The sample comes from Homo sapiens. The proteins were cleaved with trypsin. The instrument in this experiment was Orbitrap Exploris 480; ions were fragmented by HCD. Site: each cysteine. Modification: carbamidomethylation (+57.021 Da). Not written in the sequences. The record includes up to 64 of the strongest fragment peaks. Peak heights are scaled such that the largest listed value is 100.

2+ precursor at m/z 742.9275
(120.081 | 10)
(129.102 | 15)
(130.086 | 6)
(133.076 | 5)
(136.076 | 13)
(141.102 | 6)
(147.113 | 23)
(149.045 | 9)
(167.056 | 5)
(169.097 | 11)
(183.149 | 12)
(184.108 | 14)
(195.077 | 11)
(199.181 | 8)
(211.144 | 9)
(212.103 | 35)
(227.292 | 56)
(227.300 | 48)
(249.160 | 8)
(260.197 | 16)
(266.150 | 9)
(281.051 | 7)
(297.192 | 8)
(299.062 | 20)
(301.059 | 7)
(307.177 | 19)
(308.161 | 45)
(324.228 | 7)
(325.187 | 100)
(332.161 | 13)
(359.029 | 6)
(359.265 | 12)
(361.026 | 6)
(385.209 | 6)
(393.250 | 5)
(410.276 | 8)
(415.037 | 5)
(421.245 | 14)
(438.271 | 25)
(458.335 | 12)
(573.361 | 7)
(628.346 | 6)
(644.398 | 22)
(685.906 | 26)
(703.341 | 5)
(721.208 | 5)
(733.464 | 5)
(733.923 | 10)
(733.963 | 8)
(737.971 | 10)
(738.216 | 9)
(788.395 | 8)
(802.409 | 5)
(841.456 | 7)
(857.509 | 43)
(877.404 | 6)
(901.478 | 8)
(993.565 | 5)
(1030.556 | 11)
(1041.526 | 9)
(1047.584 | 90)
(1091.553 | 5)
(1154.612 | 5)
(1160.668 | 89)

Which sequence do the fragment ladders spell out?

With a charge of 2+, the precursor at m/z 742.9275 amounts to 1483.840 Da as a neutral molecule.

Reading from the C-terminal end, the y series starts at water plus a proton (19.018):
y1 147.113: +128.095 = K
y2 260.197: +113.084 = L/I
y3 359.265: +99.068 = V
y4 458.335: +99.070 = V
y5 573.361: +115.026 = D
y6 644.398: +71.037 = A
y8 857.509: +213.111 = perhaps G + R, or N + V (order unknown)
y9 1047.584: +190.075 = W(+3.99)
y10 1160.668: +113.084 = L/I
Last y ion to whole peptide (MH+): 324.18 = an open gap

b ladder (N-terminus first), start = proton (1.007):
b2 212.103: +211.096 = perhaps N + P (order unknown)
b3 325.187: +113.084 = L/I
b4 438.271: +113.084 = L/I
b5 628.346: +190.075 = W(+3.99)
b7 841.456: +213.110 = perhaps G + R, or N + V (order unknown)

These steps get as far as (211.096 Da)LLW(+3.99)(213.110 Da)ADVVLK, leaving the gaps open. Read L as L or I.

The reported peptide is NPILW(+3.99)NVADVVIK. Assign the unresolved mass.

NP weighs 211.096, for the gap of 211.096.
NV weighs 213.111, for the gap of 213.110.
Its calculated mass is 1483.840 Da, and the precursor gives 1483.840.

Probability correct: 90%
Ions assigned:
147.113,y1
260.197,y2
359.265,y3
458.335,y4
573.361,y5
644.398,y6
857.509,y8
1047.584,y9
1160.668,y10
685.906,y12^2+
212.103,b2
325.187,b3
438.271,b4
628.346,b5
841.456,b7
129.102,y1-18
130.086,y1-17
1030.556,y9-17
195.077,b2-17
307.177,b3-18
308.161,b3-17
421.245,b4-17
184.108,a2
297.192,a3
410.276,a4
733.923,precursor-18^2+
183.149,PI-28 internal
211.144,PI internal
324.228,PIL internal
385.209,VADV internal